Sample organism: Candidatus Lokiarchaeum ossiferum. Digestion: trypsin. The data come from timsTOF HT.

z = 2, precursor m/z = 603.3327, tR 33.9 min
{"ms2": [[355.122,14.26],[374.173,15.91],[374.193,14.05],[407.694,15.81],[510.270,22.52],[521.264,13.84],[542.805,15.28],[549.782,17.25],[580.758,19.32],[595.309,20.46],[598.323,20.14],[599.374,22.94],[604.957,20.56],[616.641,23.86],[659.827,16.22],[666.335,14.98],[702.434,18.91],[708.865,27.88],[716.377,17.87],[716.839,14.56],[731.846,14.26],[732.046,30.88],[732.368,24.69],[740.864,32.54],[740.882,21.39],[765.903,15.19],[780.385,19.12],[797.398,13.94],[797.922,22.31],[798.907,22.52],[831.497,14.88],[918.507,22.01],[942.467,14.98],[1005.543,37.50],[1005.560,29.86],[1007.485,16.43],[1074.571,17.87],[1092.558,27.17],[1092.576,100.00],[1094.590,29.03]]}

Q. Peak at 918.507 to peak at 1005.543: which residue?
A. A difference of 87.036 is observed; it matches serine (S), residue mass 87.032.

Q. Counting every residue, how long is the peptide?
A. Residue count: 11.

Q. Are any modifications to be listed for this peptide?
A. No modification to report.

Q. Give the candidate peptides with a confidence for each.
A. ISSSEVLIETK
Reliability: 0.99

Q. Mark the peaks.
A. 702.434 y6+ | 918.507 y8+ | 1005.543 y9+ | 1092.576 y10+ | 716.377 b7+ | 1074.571 y10-H2O+

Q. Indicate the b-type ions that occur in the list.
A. b7.

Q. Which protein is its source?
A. Acryloyl-coenzyme A reductase (NEF87_000328, A0ABY6HL51), residues 25 to 35.

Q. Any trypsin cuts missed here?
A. No, none.

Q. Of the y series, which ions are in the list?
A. y6, y8, y9 and y10.